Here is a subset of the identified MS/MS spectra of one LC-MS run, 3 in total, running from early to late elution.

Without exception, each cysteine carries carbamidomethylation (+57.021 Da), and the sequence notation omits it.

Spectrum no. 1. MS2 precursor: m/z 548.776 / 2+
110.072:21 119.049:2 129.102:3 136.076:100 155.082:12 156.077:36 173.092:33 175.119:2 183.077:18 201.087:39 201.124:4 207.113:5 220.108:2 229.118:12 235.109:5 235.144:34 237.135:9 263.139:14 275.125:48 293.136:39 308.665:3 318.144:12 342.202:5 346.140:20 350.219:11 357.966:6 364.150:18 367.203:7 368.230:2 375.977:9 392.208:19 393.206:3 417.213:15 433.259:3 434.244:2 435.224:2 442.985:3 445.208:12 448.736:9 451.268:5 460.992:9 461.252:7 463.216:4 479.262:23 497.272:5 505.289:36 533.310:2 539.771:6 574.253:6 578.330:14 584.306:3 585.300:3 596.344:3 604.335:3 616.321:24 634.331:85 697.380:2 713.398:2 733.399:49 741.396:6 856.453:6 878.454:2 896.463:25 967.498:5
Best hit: EAYVELVHH (prob. 99%)
Monoisotopic mass: 1095.5349 Da
Source protein: Mitochondrial tRNA methylthiotransferase CDK5RAP1 (CDK5RAP1, Q96SZ6)
Residues the ladder does not order: none
Assignments: {"Imm-Y": 136.076, "y5": 634.331, "y6": 733.399, "y2-H2O": 275.125, "b2": 201.087, "y2": 293.136, "y1": 156.077, "y4": 505.289, "internal YV-CO": 235.144, "a2": 173.092, "y7": 896.463, "y5-H2O": 616.321, "internal ELVH": 479.262, "Imm-H": 110.072, "b3-H2O": 346.140, "y3": 392.208, "b3": 364.150, "b2-H2O": 183.077, "internal YV": 263.139, "b4-H2O": 445.208, "internal VE": 229.118, "internal LVH": 350.219, "y7++": 448.736, "internal VH": 237.135, "y6++": 367.203, "prec-H2O++": 539.771, "b5-H2O": 574.253, "internal VEL": 342.202, "internal AY": 235.109, "internal AY-CO": 207.113, "y8": 967.498, "internal VE-CO": 201.124, "b4": 463.216, "y5-H2O++": 308.665, "a4": 435.224, "y7-H2O": 878.454}

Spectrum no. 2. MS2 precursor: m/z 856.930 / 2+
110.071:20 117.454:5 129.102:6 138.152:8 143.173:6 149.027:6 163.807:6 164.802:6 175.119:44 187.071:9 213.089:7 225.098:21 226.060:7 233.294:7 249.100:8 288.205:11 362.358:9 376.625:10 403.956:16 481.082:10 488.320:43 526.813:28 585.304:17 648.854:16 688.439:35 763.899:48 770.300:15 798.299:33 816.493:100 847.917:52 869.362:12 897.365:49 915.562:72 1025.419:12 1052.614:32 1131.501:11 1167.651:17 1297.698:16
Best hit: GETEEDHVQTVSLLR (prob. 99%)
Monoisotopic mass: 1711.8377 Da
Source protein: Mitochondrial tRNA methylthiotransferase CDK5RAP1 (CDK5RAP1, Q96SZ6)
Residues the ladder does not order: G1-E2, T3-E4, T10-V11, S12-L13
Assignments: {"y7": 816.493, "y8": 915.562, "prec-H2O++": 847.917, "b8": 897.365, "y13++": 763.899, "y1": 175.119, "y4": 488.320, "y6": 688.439, "b7": 798.299, "y9": 1052.614, "y9++": 526.813, "Imm-H": 110.071, "y10": 1167.651, "y11++": 648.854, "a7": 770.300, "b9": 1025.419, "a8": 869.362, "y2": 288.205, "b2": 187.071}

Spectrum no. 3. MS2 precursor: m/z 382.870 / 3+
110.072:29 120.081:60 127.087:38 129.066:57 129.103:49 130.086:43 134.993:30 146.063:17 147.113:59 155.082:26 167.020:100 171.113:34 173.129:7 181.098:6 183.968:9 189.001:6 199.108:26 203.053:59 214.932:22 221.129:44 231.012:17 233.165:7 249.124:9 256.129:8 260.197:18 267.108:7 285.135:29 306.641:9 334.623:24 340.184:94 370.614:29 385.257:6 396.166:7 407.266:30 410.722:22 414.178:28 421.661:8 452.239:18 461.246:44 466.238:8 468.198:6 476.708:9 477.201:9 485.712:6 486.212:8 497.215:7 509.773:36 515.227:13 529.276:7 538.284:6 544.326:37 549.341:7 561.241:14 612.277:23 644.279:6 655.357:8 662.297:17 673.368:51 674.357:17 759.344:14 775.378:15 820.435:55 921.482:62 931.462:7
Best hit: AGPTFQ(+0.98)HFLK (prob. 99%)
Monoisotopic mass: 1145.5869 Da
Source protein: Mitochondrial tRNA methylthiotransferase CDK5RAP1 (CDK5RAP1, Q96SZ6)
Residues the ladder does not order: none
Assignments: {"y8+++": 340.184, "y7": 921.482, "Imm-F": 120.081, "y1": 147.113, "b2": 129.066, "y6": 820.435, "y5": 673.368, "y1-H2O": 129.103, "y7++": 461.246, "y1-NH3": 130.086, "y4": 544.326, "y8++": 509.773, "y3": 407.266, "Imm-H": 110.072, "internal FQ(+0.98)H": 414.178, "internal PTFQ(+0.98)H": 612.277, "y6++": 410.722, "y2": 260.197, "y7-H2O++": 452.239, "internal PTFQ(+0.98)HF": 759.344, "internal TFQ(+0.98)H": 515.227, "internal GPT": 256.129, "y9-H2O++": 529.276, "y9++": 538.284}

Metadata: The sample was sourced from Homo sapiens. Fragmented by HCD.